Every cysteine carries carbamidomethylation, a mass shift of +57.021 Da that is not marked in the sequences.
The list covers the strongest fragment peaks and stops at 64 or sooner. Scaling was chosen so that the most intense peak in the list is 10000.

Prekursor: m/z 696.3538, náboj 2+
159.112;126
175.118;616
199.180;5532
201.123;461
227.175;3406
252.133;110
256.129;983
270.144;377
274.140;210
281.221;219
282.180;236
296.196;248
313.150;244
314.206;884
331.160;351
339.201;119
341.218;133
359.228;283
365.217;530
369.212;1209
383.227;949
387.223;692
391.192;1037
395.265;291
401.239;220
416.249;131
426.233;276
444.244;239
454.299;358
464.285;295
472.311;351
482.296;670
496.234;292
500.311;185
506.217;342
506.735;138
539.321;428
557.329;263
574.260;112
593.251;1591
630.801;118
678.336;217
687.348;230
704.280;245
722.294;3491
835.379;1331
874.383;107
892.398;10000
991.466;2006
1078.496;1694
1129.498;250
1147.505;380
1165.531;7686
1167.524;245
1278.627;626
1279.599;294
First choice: ILSSVGIESDSER [very strong, 99%]
Modifications: none
Molecular formula: C57H98N16O24
Theoretical neutral mass: 1390.6940 Da
Share of listed intensity explained: 86%
Bonds covered: 10 of 12
Precursor neutral mass: 1390.693 Da
Peak labels:
  175.118 y1
  199.180 a2
  201.123 int LS
  227.175 b2
  256.129 int SSV-18
  274.140 int SSV
  296.196 b3-18
  314.206 b3
  331.160 int SSVG
  383.227 b4-18
  387.223 int LSSV
  391.192 y3
  401.239 b4
  472.311 a5
  482.296 b5-18
  496.234 y9^2+
  500.311 b5
  506.217 y4
  539.321 b6-18
  557.329 b6
  574.260 y11-18^2+
  593.251 y5
  630.801 y12-18^2+
  687.348 parent-18^2+
  704.280 y6-18
  722.294 y6
  835.379 y7
  874.383 y8-18
  892.398 y8
  991.466 y9
  1078.496 y10
  1165.531 y11

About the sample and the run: Recorded for this sample: material: salivary glands (mature females); extract: soluble protein, trypsin digest. Protease: trypsin. Mass spectrometer used: Q Exactive Plus.